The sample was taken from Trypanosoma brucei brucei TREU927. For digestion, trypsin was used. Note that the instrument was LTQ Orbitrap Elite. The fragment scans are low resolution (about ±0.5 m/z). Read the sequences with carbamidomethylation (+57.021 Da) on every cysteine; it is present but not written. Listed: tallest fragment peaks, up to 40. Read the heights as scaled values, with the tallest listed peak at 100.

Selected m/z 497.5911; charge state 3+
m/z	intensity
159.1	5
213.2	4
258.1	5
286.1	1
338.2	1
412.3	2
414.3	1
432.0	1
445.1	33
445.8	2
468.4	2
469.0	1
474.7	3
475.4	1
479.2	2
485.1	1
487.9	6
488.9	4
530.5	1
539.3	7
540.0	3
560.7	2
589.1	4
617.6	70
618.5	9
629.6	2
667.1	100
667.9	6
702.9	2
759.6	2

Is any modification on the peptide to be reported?
No modification to report.

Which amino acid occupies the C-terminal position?
It is lysine (K).

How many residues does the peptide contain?
13 residues long.

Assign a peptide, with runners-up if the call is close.
SAVGVEYRPEQQK (firm)

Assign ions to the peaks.
b2 = 159.1 | y11^3+ = 445.1 | y7^2+ = 474.7 | y8^2+ = 539.3 | y9^2+ = 589.1 | y10^2+ = 617.6 | y11^2+ = 667.1

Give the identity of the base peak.
The peak at m/z 667.1 belongs to y11^2+, i.e. the last 11 residues (VGVEYRPEQQK), charge 2+.

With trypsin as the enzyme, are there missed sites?
It has none.